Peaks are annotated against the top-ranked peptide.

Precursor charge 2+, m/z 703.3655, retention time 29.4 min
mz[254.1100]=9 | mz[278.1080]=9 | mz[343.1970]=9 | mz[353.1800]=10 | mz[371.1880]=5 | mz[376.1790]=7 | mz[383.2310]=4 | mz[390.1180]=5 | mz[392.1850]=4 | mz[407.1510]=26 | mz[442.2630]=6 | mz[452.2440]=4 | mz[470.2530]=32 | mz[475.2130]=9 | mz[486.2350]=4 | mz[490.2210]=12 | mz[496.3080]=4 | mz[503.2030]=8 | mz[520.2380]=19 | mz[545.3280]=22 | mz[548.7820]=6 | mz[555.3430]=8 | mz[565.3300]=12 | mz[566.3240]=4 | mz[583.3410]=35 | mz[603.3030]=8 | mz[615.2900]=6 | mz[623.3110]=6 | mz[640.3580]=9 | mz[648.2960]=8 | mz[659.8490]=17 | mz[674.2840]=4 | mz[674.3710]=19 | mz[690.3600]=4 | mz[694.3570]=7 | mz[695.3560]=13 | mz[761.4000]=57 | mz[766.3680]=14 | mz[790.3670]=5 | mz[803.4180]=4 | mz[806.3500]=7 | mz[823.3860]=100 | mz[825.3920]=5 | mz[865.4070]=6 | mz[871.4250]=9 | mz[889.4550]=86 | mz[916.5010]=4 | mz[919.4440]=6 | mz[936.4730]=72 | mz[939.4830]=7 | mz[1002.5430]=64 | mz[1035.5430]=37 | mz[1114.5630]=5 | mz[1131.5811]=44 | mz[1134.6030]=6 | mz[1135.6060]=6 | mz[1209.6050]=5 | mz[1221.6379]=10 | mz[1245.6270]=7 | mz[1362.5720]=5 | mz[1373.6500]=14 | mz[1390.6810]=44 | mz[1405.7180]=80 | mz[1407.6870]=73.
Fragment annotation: b3-H2O = 254.11 | a4 = 343.20 | b4-H2O = 353.18 | b4 = 371.19 | y3 = 376.18 | a5 = 442.26 | b5-H2O = 452.24 | b5 = 470.25 | y4 = 490.22 | internal-PSVVL = 496.31 | a6 = 555.34 | b6-H2O = 565.33 | b6 = 583.34 | y5 = 603.30 | b7 = 640.36 | y12++ = 659.85 | precursor-H2O++ = 694.36 | y6 = 766.37 | b8 = 803.42 | y7-NH3 = 806.35 | y7 = 823.39 | b9 = 916.50 | y8-NH3 = 919.44 | y8 = 936.47 | y9 = 1035.54 | y10 = 1134.60 | y10 M+1 = 1135.61 | y11 = 1221.64 | precursor = 1405.72
Call: SPSVVLGYLNNDK (secure)
PTMs: none; Calculated mass: 1404.7249 Da; Share of listed intensity explained: 47%; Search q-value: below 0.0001; Order not shown by the fragments: N11-K13

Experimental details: Species: Periconia digitata. Experimental condition: strain: Y3 (CNCM I-4278); material: mycelium. The peptides come from proteins digested with trypsin. Measurements were performed with timsTOF Pro as the instrument.